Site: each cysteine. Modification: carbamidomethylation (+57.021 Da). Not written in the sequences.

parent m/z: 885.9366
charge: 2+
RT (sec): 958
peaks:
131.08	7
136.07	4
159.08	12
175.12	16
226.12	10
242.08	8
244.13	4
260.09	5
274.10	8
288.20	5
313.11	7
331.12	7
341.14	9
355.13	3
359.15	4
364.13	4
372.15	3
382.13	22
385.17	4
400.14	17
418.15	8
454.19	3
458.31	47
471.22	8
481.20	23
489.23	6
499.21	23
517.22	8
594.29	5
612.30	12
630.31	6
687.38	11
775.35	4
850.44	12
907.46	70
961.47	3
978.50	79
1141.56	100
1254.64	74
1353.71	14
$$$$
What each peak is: [(131.08, "a2"), (136.07, "immonium Y"), (159.08, "b2"), (175.12, "y1"), (226.12, "int. GSV-H2O"), (242.08, "int. DGS-H2O"), (244.13, "int. GSV"), (260.09, "int. DGS"), (274.10, "b3"), (288.20, "y2"), (313.11, "b4-H2O"), (331.12, "b4"), (359.15, "int. DGSV"), (400.14, "b5-H2O"), (418.15, "b5"), (458.31, "y4"), (489.23, "a6"), (499.21, "b6-H2O"), (517.22, "b6"), (612.30, "b7-H2O"), (630.31, "b7"), (687.38, "y6"), (775.35, "b8-H2O"), (850.44, "y7"), (907.46, "y8"), (961.47, "y9-NH3"), (978.50, "y9"), (1141.56, "y10"), (1254.64, "y11"), (1353.71, "y12")]
Ranking:
  SADGSVLYAGYNDGLIR	very high
Modified residues: none | Molecular formula: C77H119N21O27 | From protein: Small ribosomal subunit protein RACK1 (gpbB, P46800) | Location: 306-322 | Residues whose order the peaks leave open: S1-A2, N12-D13, G14-L15

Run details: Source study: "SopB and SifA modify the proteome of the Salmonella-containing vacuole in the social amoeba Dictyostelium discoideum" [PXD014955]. Species in the dataset: Dictyostelium discoideum and Salmonella enterica subsp. enterica serovar Typhimurium str. 14028S. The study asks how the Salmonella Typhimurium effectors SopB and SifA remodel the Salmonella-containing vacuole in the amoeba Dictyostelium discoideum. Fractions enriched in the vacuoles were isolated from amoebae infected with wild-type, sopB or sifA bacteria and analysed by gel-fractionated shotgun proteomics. Recorded for this sample: fraction: gel slice 7. The enzyme used for digestion was trypsin. The instrument was Q Exactive, and the fragmentation method was HCD.